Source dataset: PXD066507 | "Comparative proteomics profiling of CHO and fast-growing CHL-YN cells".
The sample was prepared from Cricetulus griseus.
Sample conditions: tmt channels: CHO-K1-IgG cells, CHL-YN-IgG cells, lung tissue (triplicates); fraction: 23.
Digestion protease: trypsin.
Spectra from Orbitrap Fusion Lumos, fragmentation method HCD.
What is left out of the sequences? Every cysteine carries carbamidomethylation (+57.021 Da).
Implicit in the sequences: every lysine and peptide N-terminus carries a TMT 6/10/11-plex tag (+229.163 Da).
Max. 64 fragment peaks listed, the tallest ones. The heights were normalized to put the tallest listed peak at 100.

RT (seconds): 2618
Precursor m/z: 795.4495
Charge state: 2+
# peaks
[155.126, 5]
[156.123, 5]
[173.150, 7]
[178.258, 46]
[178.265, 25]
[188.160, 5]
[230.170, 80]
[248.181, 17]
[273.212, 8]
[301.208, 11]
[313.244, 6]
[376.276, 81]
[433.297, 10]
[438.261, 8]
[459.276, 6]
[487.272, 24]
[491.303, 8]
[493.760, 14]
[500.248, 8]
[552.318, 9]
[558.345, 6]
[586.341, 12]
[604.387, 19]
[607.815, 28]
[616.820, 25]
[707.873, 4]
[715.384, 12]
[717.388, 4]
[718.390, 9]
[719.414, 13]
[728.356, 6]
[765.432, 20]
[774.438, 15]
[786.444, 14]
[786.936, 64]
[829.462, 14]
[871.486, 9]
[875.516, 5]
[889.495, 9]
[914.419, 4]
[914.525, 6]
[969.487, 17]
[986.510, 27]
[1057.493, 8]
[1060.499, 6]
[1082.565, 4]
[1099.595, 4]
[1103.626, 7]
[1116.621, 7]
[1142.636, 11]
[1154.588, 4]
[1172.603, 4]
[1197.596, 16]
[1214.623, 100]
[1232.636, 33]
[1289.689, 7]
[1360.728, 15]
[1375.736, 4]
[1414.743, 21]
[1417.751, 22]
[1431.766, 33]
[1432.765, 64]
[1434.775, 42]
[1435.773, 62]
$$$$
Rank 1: AGEVERDLDK
ID confidence: 99%
Close rivals: none close
PTMs: only the fixed ones | Monoisotopic mass: 1588.8826 Da | Error: +1.1 ppm | Matched intensity: 52% | Cleavages seen: 8 of 9 | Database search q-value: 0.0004
Fragment ions: y1 = 376.276; y2 = 491.303; y3 = 604.387; y4 = 719.414; y5 = 875.516; y5++ = 438.261; y7 = 1103.626; y7++ = 552.318; y9 = 1289.689; b1 = 301.208; b3 = 487.272; b4 = 586.341; b5 = 715.384; b6 = 871.486; b7 = 986.510; b7++ = 493.760; b8 = 1099.595; b9 = 1214.623; b9++ = 607.815; b7-NH3 = 969.487; b8-NH3 = 1082.565; b9-NH3 = 1197.596; a1 = 273.212; a3 = 459.276; a4 = 558.345; p-H2O++ = 786.444; p-NH3++ = 786.936; internal VERD = 500.248; tag ion = 230.170